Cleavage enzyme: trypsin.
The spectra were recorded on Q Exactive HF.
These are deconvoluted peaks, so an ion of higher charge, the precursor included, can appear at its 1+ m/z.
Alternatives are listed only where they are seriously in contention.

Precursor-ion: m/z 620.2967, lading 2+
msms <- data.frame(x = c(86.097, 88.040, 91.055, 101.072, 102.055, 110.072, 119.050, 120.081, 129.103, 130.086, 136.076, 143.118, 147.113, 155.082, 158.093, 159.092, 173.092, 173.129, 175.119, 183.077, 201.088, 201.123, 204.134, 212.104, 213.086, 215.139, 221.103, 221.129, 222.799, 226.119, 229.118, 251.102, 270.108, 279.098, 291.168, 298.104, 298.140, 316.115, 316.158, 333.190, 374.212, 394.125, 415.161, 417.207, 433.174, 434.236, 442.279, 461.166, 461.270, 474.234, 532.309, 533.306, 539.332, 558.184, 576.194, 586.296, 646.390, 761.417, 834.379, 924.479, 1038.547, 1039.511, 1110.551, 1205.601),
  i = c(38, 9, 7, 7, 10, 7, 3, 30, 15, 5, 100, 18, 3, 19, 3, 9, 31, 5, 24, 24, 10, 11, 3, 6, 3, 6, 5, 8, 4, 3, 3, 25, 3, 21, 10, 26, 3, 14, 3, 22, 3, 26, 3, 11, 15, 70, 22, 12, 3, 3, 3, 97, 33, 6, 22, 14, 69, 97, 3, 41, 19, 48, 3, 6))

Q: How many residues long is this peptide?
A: It contains 11 residues.

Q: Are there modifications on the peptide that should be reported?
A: No.

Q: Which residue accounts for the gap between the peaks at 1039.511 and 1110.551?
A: A residue mass of 71.037, that of alanine (A), matches the observed gap of 71.040.

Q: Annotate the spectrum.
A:
mz,ion
175.119,y1
333.190,y3
434.236,y4
533.306,y5
646.390,y6
761.417,y7
924.479,y8
1039.511,y9
1110.551,y10
201.088,b2
316.115,b3
158.093,y1-NH3
316.158,y3-NH3
417.207,y4-NH3
183.077,b2-H2O
298.104,b3-H2O
461.166,b4-H2O
576.194,b5-H2O
102.055,a1
173.092,a2
173.129,int. VT-CO
201.123,int. VT
229.118,int. DI
251.102,int. DY-CO
279.098,int. DY
394.125,int. DYD
86.097,imm. L/I
88.040,imm. D
136.076,imm. Y

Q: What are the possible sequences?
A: EADYDIVTGTR
Conf.: 99%